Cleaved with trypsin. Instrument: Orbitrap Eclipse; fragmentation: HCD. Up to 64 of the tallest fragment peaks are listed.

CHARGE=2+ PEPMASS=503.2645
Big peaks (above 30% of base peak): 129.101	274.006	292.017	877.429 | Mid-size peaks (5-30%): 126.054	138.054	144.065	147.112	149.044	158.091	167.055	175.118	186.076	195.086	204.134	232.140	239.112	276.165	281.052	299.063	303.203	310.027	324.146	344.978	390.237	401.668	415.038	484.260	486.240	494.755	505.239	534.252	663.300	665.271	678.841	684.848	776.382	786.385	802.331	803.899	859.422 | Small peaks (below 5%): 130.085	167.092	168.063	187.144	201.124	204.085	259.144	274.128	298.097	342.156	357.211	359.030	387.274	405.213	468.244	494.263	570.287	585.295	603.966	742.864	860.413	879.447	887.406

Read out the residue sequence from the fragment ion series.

A neutral mass of 1004.514 Da follows from the precursor at m/z 503.2645 with charge 2+.

For the y series, read from the C-terminus and start from water plus a proton (19.018):
y1 175.118: +156.100 = R
y2 276.165: +101.047 = T
y3 405.213: +129.048 = E
y4 534.252: +129.039 = E
y5 663.300: +129.048 = E
y6 776.382: +113.082 = L/I
y7 877.429: +101.047 = T
The whole peptide (MH+) lies 128.09 above the last y ion, matching K

The peptide comes out as KTLEEETR, calculated mass 1004.514 Da. Note that the steps do not separate L from I.

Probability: 0.99
Matched peaks: 158.091: y1-17, 175.118: y1, 259.144: y2-17, 276.165: y2, 405.213: y3, 494.263: p-18^2, 494.755: p-17^2, 534.252: y4, 663.300: y5, 776.382: y6, 859.422: y7-18, 860.413: y7-17, 877.429: y7